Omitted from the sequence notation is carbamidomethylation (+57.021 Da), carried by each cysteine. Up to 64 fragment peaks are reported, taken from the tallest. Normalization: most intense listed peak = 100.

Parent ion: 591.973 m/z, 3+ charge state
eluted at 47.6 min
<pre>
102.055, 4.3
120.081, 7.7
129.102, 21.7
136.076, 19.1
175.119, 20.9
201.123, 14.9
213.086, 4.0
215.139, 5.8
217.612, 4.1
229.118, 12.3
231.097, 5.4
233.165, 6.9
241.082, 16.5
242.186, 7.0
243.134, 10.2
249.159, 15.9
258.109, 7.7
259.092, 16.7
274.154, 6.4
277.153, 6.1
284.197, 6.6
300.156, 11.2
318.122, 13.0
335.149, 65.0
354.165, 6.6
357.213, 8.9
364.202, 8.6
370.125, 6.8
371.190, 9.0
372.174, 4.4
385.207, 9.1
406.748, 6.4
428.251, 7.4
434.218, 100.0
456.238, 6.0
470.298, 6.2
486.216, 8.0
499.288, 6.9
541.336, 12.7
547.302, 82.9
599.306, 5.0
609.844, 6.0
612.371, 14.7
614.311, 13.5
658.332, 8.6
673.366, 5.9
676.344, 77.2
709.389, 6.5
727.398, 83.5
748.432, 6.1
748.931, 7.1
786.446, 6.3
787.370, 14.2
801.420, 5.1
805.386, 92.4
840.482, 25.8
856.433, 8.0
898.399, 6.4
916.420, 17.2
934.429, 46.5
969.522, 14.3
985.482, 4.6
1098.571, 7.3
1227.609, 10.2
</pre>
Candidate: IKDLAADIEEELVCR
ID confidence: 0.98
Next best: none
Share of listed intensity explained: 82%
Observed mass: 1772.897 Da
Order not fixed by the main ion series: I1-K2
Fragment ions:
  175.119 y1
  335.149 y2
  434.218 y3
  217.612 y3++
  547.302 y4
  274.154 y4++
  676.344 y5
  805.386 y6
  934.429 y7
  242.186 b2
  357.213 b3
  470.298 b4
  541.336 b5
  612.371 b6
  727.398 b7
  364.202 b7++
  840.482 b8
  969.522 b9
  1098.571 b10
  1227.609 b11
  614.311 b11++
  318.122 y2-NH3
  658.332 y5-H2O
  787.370 y6-H2O
  916.420 y7-H2O
  709.389 b7-H2O
  201.123 DL-CO internal
  215.139 IE-CO internal
  229.118 DL internal
  231.097 EE-CO internal
  241.082 EE-H2O internal
  243.134 IE internal
  258.109 AAD internal
  259.092 EE internal
  300.156 DLA internal
  354.165 IEE-H2O internal
  371.190 DLAA internal
  372.174 IEE internal
  428.251 KDLA internal
  102.055 imm(E)

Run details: Sample details: run type: standard. Note that fragmentation was by HCD. The sample consists of synthetic peptides.